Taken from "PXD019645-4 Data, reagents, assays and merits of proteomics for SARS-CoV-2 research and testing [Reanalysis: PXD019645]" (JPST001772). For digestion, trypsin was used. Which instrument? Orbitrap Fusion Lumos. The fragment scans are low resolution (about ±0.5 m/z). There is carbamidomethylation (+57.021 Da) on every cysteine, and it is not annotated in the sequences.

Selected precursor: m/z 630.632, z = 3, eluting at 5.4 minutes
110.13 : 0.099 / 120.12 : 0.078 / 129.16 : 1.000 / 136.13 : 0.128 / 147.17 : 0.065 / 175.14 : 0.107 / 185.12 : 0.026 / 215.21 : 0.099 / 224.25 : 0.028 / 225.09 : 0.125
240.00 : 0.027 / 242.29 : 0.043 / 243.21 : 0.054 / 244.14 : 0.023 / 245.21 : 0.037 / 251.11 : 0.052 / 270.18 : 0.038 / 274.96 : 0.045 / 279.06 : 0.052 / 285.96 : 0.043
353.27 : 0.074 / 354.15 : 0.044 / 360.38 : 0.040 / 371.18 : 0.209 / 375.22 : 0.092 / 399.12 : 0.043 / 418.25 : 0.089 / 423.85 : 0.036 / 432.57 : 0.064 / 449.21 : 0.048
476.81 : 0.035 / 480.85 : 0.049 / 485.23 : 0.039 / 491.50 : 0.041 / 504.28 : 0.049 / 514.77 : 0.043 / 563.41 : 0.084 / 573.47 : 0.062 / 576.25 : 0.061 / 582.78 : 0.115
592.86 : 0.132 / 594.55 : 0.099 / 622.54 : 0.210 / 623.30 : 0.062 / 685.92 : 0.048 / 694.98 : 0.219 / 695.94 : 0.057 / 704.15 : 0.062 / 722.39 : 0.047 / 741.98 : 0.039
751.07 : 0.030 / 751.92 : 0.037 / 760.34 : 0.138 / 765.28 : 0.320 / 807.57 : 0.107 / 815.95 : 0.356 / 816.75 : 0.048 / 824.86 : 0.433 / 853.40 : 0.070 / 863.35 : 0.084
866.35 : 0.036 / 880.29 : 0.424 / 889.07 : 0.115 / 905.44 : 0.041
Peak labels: 175.14: y1; 375.22: y3; 504.28: y4; 765.28: y6; 880.29: y7; 582.78: y9++; 760.34: y12++; 824.86: y13++; 889.07: y14++; 592.86: y14+++; 242.29: b2; 371.18: b3; 863.35: b7; 563.41: b9++; 694.98: y11-H2O++; 815.95: y13-H2O++; 225.09: b2-NH3; 353.27: b3-H2O; 110.13: imm H; 120.12: imm F
Candidates, best first:
1. LKEIQNHFDTCEAER: secure
Explained intensity: 49%; Backbone bonds with an ion: 10 of 14; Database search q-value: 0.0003; Stretches of unproven order: I4-N6, T10-C11, A13-E14